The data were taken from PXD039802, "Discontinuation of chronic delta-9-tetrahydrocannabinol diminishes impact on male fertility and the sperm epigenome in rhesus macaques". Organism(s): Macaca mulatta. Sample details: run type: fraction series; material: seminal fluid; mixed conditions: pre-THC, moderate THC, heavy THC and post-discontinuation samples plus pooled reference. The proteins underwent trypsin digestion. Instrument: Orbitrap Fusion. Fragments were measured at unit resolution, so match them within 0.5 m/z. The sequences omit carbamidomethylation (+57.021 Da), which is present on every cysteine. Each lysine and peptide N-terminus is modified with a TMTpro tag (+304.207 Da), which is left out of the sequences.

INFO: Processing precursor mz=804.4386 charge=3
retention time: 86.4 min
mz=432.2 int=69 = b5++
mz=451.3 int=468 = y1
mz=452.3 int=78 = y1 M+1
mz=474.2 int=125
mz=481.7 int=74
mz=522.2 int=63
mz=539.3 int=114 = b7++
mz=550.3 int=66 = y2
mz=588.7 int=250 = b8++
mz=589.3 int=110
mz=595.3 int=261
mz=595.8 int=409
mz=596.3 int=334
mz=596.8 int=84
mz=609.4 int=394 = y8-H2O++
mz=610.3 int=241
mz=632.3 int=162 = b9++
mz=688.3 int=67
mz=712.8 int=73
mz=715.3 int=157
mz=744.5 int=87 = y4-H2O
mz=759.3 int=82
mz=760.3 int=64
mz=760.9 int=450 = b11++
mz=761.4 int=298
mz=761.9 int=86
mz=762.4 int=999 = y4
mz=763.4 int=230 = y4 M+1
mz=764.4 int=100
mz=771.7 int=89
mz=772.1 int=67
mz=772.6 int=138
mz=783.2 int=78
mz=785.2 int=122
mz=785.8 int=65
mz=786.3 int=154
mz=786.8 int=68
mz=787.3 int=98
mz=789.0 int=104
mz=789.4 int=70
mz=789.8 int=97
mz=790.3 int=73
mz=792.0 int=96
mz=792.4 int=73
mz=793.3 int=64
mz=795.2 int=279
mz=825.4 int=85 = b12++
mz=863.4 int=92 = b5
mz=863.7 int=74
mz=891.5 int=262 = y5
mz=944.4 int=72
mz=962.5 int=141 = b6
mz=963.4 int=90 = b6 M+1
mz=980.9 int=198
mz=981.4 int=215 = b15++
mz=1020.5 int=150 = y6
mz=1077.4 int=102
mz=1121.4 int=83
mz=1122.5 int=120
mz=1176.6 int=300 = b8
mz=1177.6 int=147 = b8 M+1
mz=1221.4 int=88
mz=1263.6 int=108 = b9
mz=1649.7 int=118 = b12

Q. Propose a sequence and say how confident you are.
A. {"VTCVVVDVSQEEPDVK": "secure"}

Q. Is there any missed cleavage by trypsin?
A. No.